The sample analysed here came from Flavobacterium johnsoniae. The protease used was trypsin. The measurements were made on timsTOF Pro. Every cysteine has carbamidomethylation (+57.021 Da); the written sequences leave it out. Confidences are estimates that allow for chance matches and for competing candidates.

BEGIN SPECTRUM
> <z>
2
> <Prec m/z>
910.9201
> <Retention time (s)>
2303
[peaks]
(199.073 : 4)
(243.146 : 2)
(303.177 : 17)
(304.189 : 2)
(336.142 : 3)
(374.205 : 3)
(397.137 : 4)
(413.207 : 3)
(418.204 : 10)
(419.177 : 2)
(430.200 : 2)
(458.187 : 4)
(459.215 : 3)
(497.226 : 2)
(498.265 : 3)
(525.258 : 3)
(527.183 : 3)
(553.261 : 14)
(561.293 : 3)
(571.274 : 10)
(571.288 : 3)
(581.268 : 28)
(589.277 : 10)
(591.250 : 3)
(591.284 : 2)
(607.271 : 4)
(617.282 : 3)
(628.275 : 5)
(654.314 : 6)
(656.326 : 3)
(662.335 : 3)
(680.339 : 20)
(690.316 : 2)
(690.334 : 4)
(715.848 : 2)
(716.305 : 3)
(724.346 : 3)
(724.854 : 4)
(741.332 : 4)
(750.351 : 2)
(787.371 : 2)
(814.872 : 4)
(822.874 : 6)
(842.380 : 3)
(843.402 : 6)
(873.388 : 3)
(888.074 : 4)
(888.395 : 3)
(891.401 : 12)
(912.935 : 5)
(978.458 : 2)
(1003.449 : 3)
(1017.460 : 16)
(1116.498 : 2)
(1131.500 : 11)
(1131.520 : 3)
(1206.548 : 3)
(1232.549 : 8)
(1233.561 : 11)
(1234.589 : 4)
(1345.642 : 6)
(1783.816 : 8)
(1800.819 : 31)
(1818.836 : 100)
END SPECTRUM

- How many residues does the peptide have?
  It has 16 residues.

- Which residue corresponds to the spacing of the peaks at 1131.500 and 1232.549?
  Between the peaks lies a gap of 101.049, matching threonine (T), for which the residue mass is 101.048.

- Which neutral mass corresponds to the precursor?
  1819.826 Da; that is (m/z − 1.00728) times 2.

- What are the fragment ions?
  y2: 303.177
y3: 418.204
internal-TSET: 419.177
b5-H2O: 458.187
b6-H2O: 571.274
y4: 581.268
b6: 589.277
y5-H2O: 662.335
y5: 680.339
b7: 690.334
y14-H2O++: 822.874
y6: 843.402
b9-H2O: 873.388
b9: 891.401
y8: 1017.460
y9: 1131.500
y10: 1232.549
y10 M+1: 1233.561
y11: 1345.642

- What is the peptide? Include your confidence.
  GTSETLTNSSYVYDQR
Assignment confidence: confident, 99%

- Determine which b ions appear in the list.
  b6, b7 and b9.